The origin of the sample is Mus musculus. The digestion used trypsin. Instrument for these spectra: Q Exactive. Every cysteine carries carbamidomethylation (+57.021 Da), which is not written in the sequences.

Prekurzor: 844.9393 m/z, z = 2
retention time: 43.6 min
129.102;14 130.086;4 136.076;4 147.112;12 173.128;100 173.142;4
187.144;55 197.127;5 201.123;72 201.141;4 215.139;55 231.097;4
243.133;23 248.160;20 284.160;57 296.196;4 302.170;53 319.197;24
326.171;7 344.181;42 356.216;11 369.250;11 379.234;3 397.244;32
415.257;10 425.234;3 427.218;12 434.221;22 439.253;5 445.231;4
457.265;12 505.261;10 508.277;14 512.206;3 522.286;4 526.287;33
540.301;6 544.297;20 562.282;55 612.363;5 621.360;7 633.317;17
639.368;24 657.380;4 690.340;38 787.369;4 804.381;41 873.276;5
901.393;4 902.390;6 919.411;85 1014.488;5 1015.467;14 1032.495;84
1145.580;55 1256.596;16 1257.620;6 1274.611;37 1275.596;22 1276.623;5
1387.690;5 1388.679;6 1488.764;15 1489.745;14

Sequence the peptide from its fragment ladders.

With m/z 844.9393 and charge 2+, the precursor has a neutral mass of 1687.864 Da.

y ladder (C-terminus first), start = water + proton (19.018):
y1 147.112: +128.094 = K
y2 248.160: +101.048 = T
y3 319.197: +71.037 = A
y4 434.221: +115.024 = D
y5 505.261: +71.040 = A
y6 562.282: +57.021 = G
y7 633.317: +71.035 = A
y8 690.340: +57.023 = G
y9 804.381: +114.041 = N
y10 919.411: +115.030 = D
y11 1032.495: +113.084 = L/I
y12 1145.580: +113.085 = L/I
y13 1274.611: +129.031 = E
y14 1387.690: +113.079 = L/I
From the last y ion to the whole peptide (MH+): 301.18 = a gap, not read here

With a proton (1.007) as the starting point, the b ladder from the N-terminus reads:
b2 201.123: +200.116 = possibly L/I + S, or T + V (order not shown)
b3 302.170: +101.047 = T
b4 415.257: +113.087 = L/I
b5 544.297: +129.040 = E
b6 657.380: +113.083 = L/I

Reading, N- to C-terminus: <gap 200.116>TLELLDNGAGADATK (unresolved stretches are given as masses). L stands for leucine or isoleucine, which have the same mass.

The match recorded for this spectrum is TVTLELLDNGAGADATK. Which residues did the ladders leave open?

Gap 200.116 -> TV (200.116)
The peptide's calculated mass is 1687.863 Da.

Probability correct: 99%
Marked peaks:
ion	m/z
y1-H2O	129.10
y1-NH3	130.09
y1	147.11
a2	173.13
internal TL-CO	187.14
internal TL-H2O	197.13
b2	201.12
internal TL	215.14
internal LE	243.13
y2	248.16
b3-H2O	284.16
b3	302.17
y3	319.20
internal TLE-H2O	326.17
internal TLE	344.18
internal LEL	356.22
b4-H2O	397.24
b4	415.26
y4	434.22
internal TLEL	457.27
y5	505.26
b5-H2O	526.29
b5	544.30
y6	562.28
y7	633.32
b6-H2O	639.37
b6	657.38
y8	690.34
y9	804.38
y10-H2O	901.39
y10-NH3	902.39
y10	919.41
y11-H2O	1014.49
y11-NH3	1015.47
y11	1032.50
y12	1145.58
y13-H2O	1256.60
y13	1274.61
y14	1387.69
y15	1488.76